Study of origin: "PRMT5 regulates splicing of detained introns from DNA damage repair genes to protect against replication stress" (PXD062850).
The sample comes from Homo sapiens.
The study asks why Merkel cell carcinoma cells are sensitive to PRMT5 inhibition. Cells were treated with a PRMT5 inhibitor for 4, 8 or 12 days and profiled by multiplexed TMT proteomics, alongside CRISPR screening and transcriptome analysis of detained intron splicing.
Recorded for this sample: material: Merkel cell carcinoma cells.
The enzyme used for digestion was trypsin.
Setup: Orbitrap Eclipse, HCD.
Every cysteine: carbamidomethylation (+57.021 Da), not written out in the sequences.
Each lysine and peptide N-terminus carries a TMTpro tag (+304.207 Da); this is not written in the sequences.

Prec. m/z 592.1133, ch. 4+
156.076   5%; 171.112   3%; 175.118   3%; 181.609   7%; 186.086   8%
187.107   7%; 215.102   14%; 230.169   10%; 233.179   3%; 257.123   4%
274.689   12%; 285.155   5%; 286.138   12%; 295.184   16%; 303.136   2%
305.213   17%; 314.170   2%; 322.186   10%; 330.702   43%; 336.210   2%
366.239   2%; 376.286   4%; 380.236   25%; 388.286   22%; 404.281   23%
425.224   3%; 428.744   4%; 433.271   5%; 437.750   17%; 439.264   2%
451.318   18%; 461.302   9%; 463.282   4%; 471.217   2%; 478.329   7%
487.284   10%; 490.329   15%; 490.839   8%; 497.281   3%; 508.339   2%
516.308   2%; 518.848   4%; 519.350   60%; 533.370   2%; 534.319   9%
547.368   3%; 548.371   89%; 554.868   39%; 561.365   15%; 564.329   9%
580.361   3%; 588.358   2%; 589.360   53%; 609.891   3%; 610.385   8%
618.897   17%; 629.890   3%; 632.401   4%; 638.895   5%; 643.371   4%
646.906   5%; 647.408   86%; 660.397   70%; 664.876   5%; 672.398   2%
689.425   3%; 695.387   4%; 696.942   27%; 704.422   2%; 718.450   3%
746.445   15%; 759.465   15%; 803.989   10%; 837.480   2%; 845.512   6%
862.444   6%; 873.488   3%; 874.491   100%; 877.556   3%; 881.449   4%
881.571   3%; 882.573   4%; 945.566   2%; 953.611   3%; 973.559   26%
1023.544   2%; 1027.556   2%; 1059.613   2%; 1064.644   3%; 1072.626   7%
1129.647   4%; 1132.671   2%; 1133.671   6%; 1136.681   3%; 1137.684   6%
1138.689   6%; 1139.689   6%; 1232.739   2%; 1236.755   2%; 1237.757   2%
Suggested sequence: VGQAVDVVGQAGKPK, probability 0.99
Mods: only the fixed ones | Calculated mass: 2364.4311 Da | Share of listed intensity explained: 69% | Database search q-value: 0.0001 | Organism: Homo sapiens | Residues whose order the peaks leave open: none
Fragment assignments: 451.318 = y1, 548.371 = y2, 274.689 = y2 2+, 490.839 = y3 2+, 519.350 = y4 2+, 554.868 = y5 2+, 618.897 = y6 2+, 647.408 = y7 2+, 696.942 = y8 2+, 803.989 = y10 2+, 404.281 = b1, 461.302 = b2, 589.360 = b3, 660.397 = b4, 759.465 = b5, 874.491 = b6, 973.559 = b7, 1072.626 = b8, 1129.647 = b9, 610.385 = y6-NH3 2+, 638.895 = y7-NH3 2+, 643.371 = b4-NH3, 376.286 = a1, 561.365 = a3, 632.401 = a4, 945.566 = a7, 171.112 = int(AV), 186.086 = int(GQ), 187.107 = int(VD-CO), 215.102 = int(VD), 257.123 = int(GQA), 285.155 = int(VGQ), 286.138 = int(AVD), 314.170 = int(VDV), 490.329 = int(GK), 689.425 = int(QAGK), 305.213 = intact tag